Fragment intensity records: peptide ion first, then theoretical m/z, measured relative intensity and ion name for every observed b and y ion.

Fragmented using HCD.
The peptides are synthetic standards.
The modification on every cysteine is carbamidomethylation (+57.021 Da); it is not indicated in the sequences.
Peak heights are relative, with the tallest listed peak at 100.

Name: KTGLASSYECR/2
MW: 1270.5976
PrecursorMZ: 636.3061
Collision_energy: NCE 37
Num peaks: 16
175.119 17 y1
230.150 11 b2
287.171 2 b3
335.150 37 y2
400.255 3 b4
464.192 5 y3
471.293 3 b5
558.325 1 b6
627.255 10 y4
714.288 22 y5
801.320 63 y6
872.357 82 y7
937.463 2 b9
985.441 14 y8
1042.462 100 y9
1143.510 97 y10

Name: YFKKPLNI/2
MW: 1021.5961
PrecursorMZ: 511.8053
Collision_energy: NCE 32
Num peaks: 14
132.102 24 y1
246.145 34 y2
311.139 20 b2
356.739 8 y6^2+
359.229 6 y3
430.274 39 y7^2+
446.258 7 b7^2+
456.282 66 y4
567.329 18 b4
584.377 47 y5
712.472 100 y6
777.466 18 b6
859.540 34 y7
891.509 6 b7

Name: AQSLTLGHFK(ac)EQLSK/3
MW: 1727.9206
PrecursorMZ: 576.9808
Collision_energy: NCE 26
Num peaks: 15
200.103 16 b2
234.145 2 y2
287.135 3 b3
529.785 2 y8^2+
558.296 6 y9^2+
604.330 1 y5
614.838 5 y10^2+
665.362 17 y11^2+
721.904 14 y12^2+
765.420 100 y13^2+
774.436 1 y6
829.449 1 y14^2+
921.504 3 y7
1058.563 1 y8
1115.584 3 y9

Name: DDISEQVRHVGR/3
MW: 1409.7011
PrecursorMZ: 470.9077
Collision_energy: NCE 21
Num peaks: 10
231.061 13 b2
344.145 4 b3
362.222 1 y6^2+
426.252 3 y7^2+
431.177 1 b4
468.268 1 y4
490.773 10 y8^2+
534.289 100 y9^2+
590.831 48 y10^2+
648.344 3 y11^2+

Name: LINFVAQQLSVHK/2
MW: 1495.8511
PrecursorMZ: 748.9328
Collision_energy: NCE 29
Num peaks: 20
147.113 45 y1
227.175 29 b2
284.172 23 y2
341.218 52 b3
383.240 6 y3
470.272 23 y4
488.287 29 b4
578.827 10 y10^2+
583.356 16 y5
587.355 10 b5
635.849 55 y11^2+
692.391 16 y12^2+
711.415 16 y6
839.473 26 y7
910.510 100 y8
914.509 6 b8
1009.579 52 y9
1027.594 3 b9
1156.647 26 y10
1270.690 42 y11

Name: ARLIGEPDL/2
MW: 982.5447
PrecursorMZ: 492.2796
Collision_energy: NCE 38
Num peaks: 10
132.102 21 y1
228.146 15 b2
247.129 11 y2
341.230 12 b3
344.182 31 y3
454.314 16 b4
511.335 26 b5
640.378 100 b6
737.430 1 b7
852.457 35 b8